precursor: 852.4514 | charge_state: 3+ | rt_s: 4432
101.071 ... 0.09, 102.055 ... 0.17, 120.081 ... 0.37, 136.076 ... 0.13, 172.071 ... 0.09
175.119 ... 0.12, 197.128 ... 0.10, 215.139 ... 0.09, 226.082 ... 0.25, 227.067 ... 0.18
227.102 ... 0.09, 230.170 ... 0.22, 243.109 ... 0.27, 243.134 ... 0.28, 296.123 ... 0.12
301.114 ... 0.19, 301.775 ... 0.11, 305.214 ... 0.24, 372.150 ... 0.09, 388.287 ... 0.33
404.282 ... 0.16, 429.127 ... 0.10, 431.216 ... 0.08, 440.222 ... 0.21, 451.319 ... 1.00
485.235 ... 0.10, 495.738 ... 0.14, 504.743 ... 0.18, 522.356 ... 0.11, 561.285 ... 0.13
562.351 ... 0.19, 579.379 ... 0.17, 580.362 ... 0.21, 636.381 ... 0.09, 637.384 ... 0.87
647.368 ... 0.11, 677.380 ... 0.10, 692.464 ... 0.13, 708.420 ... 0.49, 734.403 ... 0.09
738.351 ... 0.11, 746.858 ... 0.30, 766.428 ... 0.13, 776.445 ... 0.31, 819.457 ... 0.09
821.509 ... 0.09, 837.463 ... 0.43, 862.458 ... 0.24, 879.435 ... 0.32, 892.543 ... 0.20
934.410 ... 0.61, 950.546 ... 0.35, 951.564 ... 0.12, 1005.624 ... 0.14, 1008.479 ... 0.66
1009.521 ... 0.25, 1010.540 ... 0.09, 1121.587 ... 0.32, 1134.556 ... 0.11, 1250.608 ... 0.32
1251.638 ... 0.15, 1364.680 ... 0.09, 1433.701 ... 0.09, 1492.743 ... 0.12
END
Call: (+42.01)-SDSDK(+304.21)ELENQIIEAGEK(+304.21), 99%
Mods: acetylation on the N-terminus, a TMTpro tag on K5 and a TMTpro tag on K17 | Chemical formula: C96[13C]14H181N23[15N]4O41 | Calculated monoisotopic mass: 2554.3259 Da | Precursor error: +2.5 ppm | Matched intensity: 56% | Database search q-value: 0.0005 | Observed mass: 2554.332 Da
Annotated peaks:
101.071 imm Q
102.055 a1+
215.139 internal EL-CO
227.067 b2-H2O+
243.109 internal NQ
243.134 internal EL
305.214 cleaved tag
372.150 internal ENQ
429.127 b4-H2O+
431.216 b5-H2O++
440.222 b5++
451.319 y1+
485.235 internal LENQ
495.738 b6-H2O++
504.743 b6++
561.285 b7++
562.351 y2-H2O+
580.362 y2+
637.384 y3+
677.380 internal DK(+304.21)E
708.420 y4+
746.858 b10++
819.457 y5-H2O+
837.463 y5+
879.435 b5+
950.546 y6+
1008.479 b6+
1250.608 b8+

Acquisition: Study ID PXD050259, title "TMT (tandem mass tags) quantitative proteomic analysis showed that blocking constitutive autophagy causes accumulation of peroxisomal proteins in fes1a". Biological source: Arabidopsis thaliana. Experimental condition: material: seedlings; medium: MS solid medium. Cleaved with trypsin. Spectra were recorded on Q Exactive HF using HCD fragmentation.